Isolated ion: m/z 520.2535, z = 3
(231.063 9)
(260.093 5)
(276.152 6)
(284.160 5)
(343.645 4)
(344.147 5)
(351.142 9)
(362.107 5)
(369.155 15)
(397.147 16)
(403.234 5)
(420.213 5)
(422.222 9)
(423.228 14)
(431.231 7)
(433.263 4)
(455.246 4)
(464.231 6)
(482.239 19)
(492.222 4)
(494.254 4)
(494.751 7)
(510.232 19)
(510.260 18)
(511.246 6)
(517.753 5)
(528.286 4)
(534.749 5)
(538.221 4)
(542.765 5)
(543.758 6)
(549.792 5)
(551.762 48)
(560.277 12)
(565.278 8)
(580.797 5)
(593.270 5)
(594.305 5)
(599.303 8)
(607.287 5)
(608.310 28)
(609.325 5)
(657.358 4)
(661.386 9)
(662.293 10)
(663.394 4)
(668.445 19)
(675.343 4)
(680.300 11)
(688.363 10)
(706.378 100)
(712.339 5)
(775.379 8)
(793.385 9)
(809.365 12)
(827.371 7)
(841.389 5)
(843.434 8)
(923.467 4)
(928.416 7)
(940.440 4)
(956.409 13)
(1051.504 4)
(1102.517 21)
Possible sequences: {"DDILN[Deamidated]GSHPVSFEK": "99%"}
Modified residues: deamidation on N5; Formula: C68H103N17O25; Mass error: +4.8 ppm; Bonds covered: 10 of 13; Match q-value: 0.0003; Protein: Talin-2 (TLN2, Q9Y4G6); Neutral mass: 1557.739 Da; Order not fixed by the main ion series: G6-S7, E13-K14
Peak labels: 706.38 (y6), 551.76 (y10(2+)), 608.31 (y11(2+)), 1102.52 (y10), 510.26 (y4), 397.15 (N[Deamidated]GSH internal), 423.23 (y3), 688.36 (y6-18), 422.22 (y7(2+)), 231.06 (b2), 599.30 (y11-18(2+)), 843.43 (y7), 431.23 (PVSF internal), 276.15 (y2), 284.16 (PVS internal), 609.33 (y5), 344.15 (b3), 542.77 (y10-18(2+)), 494.25 (y9(2+))

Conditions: The sample derives from Homo sapiens. Sample conditions: material: cerebral cortex; clinical group: Alzheimer disease; extract: sarkosyl-insoluble fraction. Proteolysis: trypsin. These spectra were measured on timsTOF Pro.